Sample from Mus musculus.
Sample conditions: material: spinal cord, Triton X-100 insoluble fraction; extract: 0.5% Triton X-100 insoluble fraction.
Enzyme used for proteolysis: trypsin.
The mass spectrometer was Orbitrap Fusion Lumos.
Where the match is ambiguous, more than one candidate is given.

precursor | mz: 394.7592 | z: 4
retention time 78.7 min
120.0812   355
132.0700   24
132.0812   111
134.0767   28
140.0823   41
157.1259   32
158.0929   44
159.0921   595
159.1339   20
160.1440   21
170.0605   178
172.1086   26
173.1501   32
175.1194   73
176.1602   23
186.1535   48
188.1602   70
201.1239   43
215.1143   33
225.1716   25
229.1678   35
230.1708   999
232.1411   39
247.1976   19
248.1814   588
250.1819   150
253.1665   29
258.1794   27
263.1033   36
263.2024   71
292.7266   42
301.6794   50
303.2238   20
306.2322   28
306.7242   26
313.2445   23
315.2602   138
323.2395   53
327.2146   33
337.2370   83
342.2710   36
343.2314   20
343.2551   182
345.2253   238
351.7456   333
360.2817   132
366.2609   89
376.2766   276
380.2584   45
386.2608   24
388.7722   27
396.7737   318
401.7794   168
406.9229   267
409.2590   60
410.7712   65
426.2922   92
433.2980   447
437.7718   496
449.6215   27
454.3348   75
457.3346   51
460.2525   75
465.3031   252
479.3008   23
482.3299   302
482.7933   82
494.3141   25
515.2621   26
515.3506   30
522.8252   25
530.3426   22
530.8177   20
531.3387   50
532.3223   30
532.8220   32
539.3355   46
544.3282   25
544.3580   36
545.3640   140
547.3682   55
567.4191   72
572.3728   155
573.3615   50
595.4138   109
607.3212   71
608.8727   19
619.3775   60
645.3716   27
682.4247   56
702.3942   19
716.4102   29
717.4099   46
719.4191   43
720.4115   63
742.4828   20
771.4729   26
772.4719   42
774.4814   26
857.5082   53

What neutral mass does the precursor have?
By the relation M = (m/z − 1.00728) × 4, M is 1575.008 Da.

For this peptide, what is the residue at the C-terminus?
The residue is lysine (K).

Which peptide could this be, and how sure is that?
(+229.16)-IRIFDLGRK(+229.16)
Probability: 0.99
Runners-up: -

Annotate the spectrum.
230.1708 whole tag, 437.7718 b5++, 120.0812 imm F, 351.7456 y4++, 482.3299 b2-NH3, 376.2766 y1, 343.2551 b1, 572.3728 y3-NH3, 250.1819 b2++, 315.2602 a1, 595.4138 b3-NH3, 482.7933 y6++, 409.2590 y5++, 857.5082 b5-NH3, 539.3355 y7++, 380.2584 b4++, 327.2146 int LGR, 515.3506 y2-NH3, 258.1794 y2-NH3++, 306.7242 b3++, 522.8252 b7++, 494.3141 b6++, 742.4828 b4-NH3, 343.2314 y4-NH3++, 530.8177 y7-NH3++, 608.8727 y8-NH3++

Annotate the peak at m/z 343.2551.
Assignment for m/z 343.2551: b1, i.e. the first residue (I), charge 1+.

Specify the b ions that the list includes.
b1, b2, b3, b4, b5, b6 and b7.